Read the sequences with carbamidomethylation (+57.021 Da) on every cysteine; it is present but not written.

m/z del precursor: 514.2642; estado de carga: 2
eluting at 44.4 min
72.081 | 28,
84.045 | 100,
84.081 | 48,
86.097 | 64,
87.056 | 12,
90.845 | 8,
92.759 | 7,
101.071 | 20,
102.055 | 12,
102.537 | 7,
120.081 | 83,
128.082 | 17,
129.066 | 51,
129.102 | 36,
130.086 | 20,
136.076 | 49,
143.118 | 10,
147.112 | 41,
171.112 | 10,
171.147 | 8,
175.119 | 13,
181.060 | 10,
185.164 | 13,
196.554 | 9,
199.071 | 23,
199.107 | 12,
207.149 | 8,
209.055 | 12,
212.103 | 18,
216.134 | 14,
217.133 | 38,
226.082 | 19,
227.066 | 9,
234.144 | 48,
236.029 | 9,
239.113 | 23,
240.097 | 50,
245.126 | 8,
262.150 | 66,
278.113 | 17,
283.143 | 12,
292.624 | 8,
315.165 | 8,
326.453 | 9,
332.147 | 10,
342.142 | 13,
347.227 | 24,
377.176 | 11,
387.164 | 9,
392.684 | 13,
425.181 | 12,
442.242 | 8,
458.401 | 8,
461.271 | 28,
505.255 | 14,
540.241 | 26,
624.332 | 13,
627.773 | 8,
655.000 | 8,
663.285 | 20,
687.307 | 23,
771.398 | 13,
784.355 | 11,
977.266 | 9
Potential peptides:
1. QQFYNLSK 99%
Modifications: none; Elemental formula: C47H70N12O14; Bonds covered: 6 of 7; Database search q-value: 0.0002; From protein: Cytoplasmic aconitate hydratase (ACO1, A0A671UBX0); Protein positions: 23-30; Protein's organism: Sparus aurata; Neutral mass: 1026.514 Da; Stretches of unproven order: none
What each peak is: 84.045: imm(Q-NH3) | 120.081: imm(F) | 86.097: imm(L/I) | 240.097: b2-NH3 | 136.076: imm(Y) | 234.144: y2 | 84.081: imm(K-NH3) | 147.112: y1 | 129.102: y1-H2O | 461.271: y4 | 347.227: y3 | 239.113: b2-H2O | 130.086: y1-NH3 | 663.285: b5-H2O | 101.071: a1 | 505.255: precursor-H2O++ | 216.134: y2-H2O | 624.332: y5 | 771.398: y6 | 87.056: imm(N) | 425.181: internal-FYN | 387.164: b3-NH3 | 315.165: internal-NLS

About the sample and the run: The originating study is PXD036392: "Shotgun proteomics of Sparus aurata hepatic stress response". Species: Sparus aurata. Conditions of this sample: material: liver; trial: overcrowding; time: 54 days. Protease for the digest: trypsin. Mass spectrometer used: Q Exactive.